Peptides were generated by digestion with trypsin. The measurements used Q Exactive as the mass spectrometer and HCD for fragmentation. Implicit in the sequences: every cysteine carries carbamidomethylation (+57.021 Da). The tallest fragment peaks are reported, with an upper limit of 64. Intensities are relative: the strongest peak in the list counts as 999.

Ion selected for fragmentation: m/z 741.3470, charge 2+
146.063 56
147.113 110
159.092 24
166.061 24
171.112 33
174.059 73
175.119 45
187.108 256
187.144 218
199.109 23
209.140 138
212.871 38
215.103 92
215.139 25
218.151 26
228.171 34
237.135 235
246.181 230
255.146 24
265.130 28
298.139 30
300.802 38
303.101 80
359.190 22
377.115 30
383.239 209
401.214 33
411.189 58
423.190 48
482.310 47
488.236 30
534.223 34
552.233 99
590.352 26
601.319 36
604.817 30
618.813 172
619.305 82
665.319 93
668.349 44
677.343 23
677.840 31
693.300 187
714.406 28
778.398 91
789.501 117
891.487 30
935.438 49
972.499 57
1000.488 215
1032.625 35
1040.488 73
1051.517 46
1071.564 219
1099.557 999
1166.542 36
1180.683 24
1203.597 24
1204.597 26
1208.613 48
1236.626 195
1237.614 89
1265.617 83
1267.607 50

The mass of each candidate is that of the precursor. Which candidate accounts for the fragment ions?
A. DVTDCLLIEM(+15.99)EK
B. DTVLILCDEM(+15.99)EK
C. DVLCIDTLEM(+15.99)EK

Pick A, DVTDCLLIEM(+15.99)EK. b and y ions matched: 9 for A, 5 for B and 6 for C.

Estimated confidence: 0.99
Fragment annotation:
147.113	y1
187.108	a2
215.103	b2
298.139	b3-H2O
359.190	y3-CH4SO
423.190	y3
488.236	y4-CH4SO
534.223	y4-H2O
552.233	y4
601.319	y5-CH4SO
665.319	y5
714.406	y6-CH4SO
778.398	y6
891.487	y7
1051.517	y8
1166.542	y9
1203.597	y10-CH4SO
1204.597	y10-CH4SO iso1